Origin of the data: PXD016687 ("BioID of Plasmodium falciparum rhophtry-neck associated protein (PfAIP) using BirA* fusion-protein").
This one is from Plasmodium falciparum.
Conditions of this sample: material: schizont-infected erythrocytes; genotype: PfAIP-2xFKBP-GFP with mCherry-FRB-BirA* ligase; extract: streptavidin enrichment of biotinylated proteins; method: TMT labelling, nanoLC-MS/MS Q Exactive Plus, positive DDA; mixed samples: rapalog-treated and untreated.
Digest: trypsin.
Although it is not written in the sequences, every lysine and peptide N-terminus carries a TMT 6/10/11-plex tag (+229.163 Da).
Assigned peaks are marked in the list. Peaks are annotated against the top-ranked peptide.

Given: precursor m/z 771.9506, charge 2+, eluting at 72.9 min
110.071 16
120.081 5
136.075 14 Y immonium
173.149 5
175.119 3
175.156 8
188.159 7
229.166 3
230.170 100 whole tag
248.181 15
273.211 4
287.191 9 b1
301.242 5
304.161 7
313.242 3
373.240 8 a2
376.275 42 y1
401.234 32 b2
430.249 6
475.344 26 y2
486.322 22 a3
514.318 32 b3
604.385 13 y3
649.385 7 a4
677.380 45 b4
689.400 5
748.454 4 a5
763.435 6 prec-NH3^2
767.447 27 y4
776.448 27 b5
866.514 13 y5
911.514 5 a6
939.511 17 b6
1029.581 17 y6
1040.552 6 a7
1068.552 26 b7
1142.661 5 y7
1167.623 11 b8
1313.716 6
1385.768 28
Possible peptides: {"GNIYVYEVK": "99%"}
Formula: C67[13C]8H117N13[15N]2O19 | Precursor error: +0.5 ppm | Explained intensity: 80% | Measured neutral mass: 1541.887 Da | Cleavage: one end was not made by the enzyme